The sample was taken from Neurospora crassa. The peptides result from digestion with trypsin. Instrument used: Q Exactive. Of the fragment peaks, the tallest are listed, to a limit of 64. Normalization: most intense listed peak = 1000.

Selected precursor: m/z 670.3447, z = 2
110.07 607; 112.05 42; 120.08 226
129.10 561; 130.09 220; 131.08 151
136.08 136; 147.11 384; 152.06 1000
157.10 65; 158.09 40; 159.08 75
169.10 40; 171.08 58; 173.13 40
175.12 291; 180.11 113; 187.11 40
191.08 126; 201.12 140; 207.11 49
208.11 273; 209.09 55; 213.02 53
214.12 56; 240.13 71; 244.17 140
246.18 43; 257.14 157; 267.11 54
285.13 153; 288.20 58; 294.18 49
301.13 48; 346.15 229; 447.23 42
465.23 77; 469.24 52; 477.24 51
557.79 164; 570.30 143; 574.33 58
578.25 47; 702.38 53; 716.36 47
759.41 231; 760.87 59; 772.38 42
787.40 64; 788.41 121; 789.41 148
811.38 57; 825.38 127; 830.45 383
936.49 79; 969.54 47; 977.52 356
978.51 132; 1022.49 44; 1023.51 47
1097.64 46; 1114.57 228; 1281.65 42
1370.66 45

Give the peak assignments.
imm. H = 110.07, y8 = 830.45, y9 = 977.52, y1 = 175.12, b2-H2O = 208.11, y7 = 759.41, b3-NH3 = 346.15, y10 = 1114.57, imm. F = 120.08, y10²⁺ = 557.79, y2 = 288.20, y5 = 574.33, b2-NH3 = 209.09, y6 = 702.38, y1-NH3 = 158.09

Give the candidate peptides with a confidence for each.
QPHFAGQGQTLR
Confidence: 0.99
Not ruled out: none close

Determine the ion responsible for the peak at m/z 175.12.
The peak at m/z 175.12 is the ion y1, which here means the last residue (R), charge 1+.

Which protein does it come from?
Ubiquitin fusion degradation protein (NCU06856, Q1K8J9), residues 336 to 347.

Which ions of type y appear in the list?
y1, y2, y5, y6, y7, y8, y9 and y10.